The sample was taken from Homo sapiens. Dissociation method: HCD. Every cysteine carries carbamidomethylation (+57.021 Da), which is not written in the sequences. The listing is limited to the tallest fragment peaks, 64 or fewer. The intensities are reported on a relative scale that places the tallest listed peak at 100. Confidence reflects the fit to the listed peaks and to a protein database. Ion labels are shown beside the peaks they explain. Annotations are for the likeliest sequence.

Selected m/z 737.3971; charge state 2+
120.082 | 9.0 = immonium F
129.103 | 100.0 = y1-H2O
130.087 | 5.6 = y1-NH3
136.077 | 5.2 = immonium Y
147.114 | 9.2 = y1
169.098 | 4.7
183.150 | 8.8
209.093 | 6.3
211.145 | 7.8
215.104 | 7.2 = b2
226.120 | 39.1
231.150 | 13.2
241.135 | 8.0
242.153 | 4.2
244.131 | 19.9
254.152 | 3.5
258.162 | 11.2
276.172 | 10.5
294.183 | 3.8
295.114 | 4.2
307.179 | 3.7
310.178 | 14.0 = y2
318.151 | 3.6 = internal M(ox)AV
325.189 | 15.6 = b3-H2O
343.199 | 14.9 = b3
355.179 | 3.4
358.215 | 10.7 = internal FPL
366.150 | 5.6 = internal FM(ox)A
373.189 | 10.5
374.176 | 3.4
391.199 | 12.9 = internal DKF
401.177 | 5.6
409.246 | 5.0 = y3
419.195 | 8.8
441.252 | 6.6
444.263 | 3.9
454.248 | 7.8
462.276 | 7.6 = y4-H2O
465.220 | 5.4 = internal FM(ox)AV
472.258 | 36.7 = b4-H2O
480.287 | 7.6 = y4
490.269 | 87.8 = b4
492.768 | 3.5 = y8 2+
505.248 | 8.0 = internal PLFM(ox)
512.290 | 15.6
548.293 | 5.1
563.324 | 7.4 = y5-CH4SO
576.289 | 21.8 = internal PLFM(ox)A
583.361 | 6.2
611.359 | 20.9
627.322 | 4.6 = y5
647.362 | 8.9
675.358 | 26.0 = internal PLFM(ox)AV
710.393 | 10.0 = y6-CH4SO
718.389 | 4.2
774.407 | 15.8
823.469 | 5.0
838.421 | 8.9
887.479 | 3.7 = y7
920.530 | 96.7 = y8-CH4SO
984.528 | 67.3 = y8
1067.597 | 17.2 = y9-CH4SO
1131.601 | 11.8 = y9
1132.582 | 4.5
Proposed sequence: VDKFPLFM(ox)AVYK
Est. probability: 0.99
Mass error: +4.0 ppm | Backbone bonds with an ion: 9 of 11 | Order not fixed by the main ion series: V1-D2, L6-F7